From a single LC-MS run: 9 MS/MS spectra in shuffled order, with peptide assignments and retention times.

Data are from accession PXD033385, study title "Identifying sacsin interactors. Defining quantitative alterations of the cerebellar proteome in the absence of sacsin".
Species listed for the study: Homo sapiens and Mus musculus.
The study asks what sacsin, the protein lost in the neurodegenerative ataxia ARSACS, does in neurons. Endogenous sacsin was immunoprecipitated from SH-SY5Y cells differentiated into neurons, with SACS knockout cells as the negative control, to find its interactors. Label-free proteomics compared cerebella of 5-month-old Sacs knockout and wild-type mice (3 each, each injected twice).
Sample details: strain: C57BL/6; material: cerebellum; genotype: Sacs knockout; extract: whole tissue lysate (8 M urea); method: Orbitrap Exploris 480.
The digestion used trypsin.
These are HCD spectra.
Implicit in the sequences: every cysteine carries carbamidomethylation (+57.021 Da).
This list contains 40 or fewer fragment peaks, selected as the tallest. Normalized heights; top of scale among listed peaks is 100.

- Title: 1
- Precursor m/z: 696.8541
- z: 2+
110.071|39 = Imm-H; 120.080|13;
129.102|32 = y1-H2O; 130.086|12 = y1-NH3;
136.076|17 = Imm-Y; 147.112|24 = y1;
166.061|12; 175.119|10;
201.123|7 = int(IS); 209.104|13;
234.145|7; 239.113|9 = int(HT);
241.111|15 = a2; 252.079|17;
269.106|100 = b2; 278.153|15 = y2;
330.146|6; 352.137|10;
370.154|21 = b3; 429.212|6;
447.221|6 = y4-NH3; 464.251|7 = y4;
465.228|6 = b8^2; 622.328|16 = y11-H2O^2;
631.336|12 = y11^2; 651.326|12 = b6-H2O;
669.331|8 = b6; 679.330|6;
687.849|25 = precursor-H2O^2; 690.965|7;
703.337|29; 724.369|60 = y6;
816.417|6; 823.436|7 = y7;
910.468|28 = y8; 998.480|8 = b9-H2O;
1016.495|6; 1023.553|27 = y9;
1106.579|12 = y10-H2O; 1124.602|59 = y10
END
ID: MHTISVPYSVMK [confident, 99%]
RT (min): 43.7

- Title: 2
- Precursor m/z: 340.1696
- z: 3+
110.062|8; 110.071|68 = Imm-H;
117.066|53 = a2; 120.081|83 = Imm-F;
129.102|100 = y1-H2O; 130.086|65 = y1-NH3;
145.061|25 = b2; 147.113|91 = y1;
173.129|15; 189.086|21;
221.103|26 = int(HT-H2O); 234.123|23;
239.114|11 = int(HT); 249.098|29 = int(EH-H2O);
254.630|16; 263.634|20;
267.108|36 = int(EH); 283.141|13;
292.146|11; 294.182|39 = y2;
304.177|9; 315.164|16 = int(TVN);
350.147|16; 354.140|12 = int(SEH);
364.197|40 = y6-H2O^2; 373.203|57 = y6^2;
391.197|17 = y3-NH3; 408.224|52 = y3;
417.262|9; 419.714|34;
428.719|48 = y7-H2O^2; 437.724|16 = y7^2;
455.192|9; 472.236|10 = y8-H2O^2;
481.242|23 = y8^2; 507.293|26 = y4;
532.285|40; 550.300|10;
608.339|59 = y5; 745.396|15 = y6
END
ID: GSEHTVNFK [confident, 99%]
RT (min): 17.3

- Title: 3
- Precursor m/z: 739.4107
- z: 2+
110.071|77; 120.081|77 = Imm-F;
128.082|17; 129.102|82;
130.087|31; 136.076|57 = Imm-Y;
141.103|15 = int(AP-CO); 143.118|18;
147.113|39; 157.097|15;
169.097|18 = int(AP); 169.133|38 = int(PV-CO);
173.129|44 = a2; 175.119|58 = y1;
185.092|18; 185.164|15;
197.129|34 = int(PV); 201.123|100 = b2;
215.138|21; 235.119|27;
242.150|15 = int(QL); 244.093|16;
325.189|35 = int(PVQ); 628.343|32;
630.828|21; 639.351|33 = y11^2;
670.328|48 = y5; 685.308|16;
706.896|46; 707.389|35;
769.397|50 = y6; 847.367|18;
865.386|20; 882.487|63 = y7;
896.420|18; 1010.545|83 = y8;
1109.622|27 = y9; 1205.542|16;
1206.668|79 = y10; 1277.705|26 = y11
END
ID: SIAPVQLVNFAYR [confident, 99%]
RT (min): 66.9

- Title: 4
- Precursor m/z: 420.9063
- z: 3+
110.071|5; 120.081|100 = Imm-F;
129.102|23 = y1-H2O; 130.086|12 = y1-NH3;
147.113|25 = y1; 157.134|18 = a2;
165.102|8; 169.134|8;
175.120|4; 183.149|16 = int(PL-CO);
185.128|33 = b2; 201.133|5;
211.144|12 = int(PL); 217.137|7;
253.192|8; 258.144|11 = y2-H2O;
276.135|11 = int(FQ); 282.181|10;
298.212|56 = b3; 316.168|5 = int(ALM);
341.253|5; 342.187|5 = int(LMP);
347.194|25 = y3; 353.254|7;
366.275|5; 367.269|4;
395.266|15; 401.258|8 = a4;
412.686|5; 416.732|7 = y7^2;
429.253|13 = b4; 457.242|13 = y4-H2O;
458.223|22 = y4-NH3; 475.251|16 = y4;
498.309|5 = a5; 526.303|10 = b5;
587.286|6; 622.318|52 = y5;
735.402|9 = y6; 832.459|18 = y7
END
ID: IALMPLFQAEK [confident, 99%]
RT (min): 69.2

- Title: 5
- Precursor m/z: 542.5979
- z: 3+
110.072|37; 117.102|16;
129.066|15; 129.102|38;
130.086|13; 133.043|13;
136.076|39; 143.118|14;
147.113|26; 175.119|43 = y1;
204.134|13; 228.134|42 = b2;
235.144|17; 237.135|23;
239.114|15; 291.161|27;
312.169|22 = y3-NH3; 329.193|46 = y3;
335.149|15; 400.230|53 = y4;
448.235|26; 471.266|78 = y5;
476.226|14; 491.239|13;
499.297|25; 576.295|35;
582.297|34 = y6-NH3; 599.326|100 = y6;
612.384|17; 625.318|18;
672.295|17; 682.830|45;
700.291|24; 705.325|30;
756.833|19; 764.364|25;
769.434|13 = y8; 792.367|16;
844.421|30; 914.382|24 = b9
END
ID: VQAEDEANGLQAAPGR [confident, 99%]
RT (min): 26.5

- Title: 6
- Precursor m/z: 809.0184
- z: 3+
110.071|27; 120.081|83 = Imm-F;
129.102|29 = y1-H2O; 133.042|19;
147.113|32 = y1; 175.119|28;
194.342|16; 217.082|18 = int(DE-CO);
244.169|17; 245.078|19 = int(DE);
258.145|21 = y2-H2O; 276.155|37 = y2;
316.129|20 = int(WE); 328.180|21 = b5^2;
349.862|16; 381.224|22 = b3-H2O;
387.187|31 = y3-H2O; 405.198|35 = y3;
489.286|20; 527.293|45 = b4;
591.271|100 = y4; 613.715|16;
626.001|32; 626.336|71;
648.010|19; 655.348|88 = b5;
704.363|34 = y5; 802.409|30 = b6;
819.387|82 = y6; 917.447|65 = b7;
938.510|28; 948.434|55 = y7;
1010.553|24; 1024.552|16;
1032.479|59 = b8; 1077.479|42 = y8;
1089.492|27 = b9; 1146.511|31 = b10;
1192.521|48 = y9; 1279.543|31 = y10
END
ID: ERIQQFDDGGSDEEDIWEEK [confident, 99%]
RT (min): 47.5

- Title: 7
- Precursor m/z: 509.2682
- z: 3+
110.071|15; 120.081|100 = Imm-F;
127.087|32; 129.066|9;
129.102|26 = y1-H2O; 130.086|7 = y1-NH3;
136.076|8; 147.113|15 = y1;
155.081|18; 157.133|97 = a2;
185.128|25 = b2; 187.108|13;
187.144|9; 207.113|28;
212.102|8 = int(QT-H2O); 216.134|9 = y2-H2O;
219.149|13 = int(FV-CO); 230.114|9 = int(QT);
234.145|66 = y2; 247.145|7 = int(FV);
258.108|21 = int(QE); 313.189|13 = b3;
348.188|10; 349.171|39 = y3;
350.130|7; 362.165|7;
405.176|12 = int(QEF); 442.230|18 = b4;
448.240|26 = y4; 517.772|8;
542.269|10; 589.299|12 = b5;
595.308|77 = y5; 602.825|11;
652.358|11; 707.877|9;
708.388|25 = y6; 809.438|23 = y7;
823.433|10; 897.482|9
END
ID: AIQEFQTLFVDSK [confident, 99%]
RT (min): 63.3

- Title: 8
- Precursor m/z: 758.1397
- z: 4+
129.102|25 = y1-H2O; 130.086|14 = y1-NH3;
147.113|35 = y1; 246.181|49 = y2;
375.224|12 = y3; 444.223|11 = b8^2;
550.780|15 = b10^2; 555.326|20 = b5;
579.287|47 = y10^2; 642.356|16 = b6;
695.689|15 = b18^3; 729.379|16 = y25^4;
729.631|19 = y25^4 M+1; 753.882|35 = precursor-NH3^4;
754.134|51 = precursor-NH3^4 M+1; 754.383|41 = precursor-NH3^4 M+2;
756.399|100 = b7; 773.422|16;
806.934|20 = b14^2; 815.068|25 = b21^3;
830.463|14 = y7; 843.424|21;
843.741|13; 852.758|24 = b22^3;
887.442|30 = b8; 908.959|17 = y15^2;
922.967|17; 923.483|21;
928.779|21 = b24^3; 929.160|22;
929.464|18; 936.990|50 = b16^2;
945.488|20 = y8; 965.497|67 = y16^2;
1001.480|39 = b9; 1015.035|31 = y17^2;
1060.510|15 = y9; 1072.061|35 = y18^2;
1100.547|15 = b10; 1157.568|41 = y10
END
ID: DRVALSNMNVIDRKPYPDDENLVEVK [confident, 99%]
RT (min): 49.4

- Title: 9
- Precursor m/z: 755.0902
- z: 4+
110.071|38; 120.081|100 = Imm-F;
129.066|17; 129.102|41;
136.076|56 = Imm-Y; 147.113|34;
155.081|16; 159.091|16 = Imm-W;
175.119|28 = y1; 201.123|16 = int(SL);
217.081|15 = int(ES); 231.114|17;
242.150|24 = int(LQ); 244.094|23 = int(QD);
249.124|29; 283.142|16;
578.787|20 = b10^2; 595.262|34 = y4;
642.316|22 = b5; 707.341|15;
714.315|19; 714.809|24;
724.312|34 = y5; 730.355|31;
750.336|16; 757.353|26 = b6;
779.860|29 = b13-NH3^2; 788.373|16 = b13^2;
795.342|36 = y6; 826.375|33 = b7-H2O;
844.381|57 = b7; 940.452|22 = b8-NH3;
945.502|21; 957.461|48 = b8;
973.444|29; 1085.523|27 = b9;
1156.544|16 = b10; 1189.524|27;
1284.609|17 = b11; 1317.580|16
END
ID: RQDLEDSLQAQQYFADANEAESWM[+15.9949]R [confident, 99%]
RT (min): 71.1